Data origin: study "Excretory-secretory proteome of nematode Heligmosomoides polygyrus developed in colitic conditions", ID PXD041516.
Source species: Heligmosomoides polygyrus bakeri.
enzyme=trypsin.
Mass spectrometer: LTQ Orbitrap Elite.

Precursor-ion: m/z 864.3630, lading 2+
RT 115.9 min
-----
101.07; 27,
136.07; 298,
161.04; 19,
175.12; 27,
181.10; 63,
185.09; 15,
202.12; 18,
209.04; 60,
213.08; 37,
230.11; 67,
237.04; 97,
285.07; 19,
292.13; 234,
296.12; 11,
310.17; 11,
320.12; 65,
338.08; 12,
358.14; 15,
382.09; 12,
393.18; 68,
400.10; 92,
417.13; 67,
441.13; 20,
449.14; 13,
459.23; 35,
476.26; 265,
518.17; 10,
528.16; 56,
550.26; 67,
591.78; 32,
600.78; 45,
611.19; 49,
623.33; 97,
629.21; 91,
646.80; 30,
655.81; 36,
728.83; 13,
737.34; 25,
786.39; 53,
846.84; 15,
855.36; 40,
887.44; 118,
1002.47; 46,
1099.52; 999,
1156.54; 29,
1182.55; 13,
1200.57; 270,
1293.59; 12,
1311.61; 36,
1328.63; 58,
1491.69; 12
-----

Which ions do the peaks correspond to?
Q immonium (101.07), Y immonium (136.07), y1 (175.12), internal-PD-28 (185.09), internal-QT-28 (202.12), a2 (209.04), internal-PD (213.08), internal-QT (230.11), b2 (237.04), internal-YQ (292.13), b3-18 (382.09), internal-YQT (393.18), b3 (400.10), internal-C(+45.99)YQ (441.13), y4-17 (459.23), y4 (476.26), b4 (528.16), y9(2+) (550.26), y10-18(2+) (591.78), b5-18 (611.19), y5 (623.33), b5 (629.21), y11-18(2+) (655.81), y12-18(2+) (737.34), y6 (786.39), precursor-18(2+) (855.36), y7 (887.44), y8 (1002.47), y9 (1099.52), y10-18 (1182.55), y10 (1200.57), y11-17 (1311.61), y11 (1328.63), y12 (1491.69)

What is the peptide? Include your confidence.
1) SC(+45.99)YQTPDTYFPGFR (confident, 99%)

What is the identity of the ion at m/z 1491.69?
m/z 1491.69: y12, the last 12 residues (YQTPDTYFPGFR), charge 1+.

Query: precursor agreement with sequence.
Calculation gives m/z 864.3633, hence an error of -0.3 ppm.